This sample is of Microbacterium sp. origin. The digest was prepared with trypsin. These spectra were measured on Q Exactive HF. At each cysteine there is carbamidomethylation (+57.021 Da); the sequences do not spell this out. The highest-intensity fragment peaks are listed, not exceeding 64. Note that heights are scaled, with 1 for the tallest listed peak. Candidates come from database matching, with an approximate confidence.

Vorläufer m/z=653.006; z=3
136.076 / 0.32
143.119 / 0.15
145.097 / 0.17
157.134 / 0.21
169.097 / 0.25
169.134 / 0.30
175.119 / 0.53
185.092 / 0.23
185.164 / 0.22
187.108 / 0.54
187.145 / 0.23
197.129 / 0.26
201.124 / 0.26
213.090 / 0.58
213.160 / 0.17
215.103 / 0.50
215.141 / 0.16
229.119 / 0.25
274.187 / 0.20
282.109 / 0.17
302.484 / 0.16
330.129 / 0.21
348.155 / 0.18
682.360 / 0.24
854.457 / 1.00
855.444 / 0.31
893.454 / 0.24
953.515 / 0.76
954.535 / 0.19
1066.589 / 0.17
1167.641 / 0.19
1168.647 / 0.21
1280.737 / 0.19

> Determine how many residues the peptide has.
It has 18 residues.

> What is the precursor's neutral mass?
First m/z − 1.00728, then × 3: 1955.996 Da.

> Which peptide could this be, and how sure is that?
VDDPSYLTLVTAAAHEVR, firm, 99%

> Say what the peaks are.
854.457 y8, 953.515 y9, 187.108 a2, 175.119 y1, 215.103 b2, 136.076 imm(Y), 201.124 internal-VT, 229.119 internal-EV, 682.360 y6, 185.092 internal-PS, 185.164 internal-LV-CO, 1168.647 y11 13C, 330.129 b3, 274.187 y2, 1167.641 y11, 1280.737 y12, 348.155 internal-PSY, 1066.589 y10, 213.160 internal-LV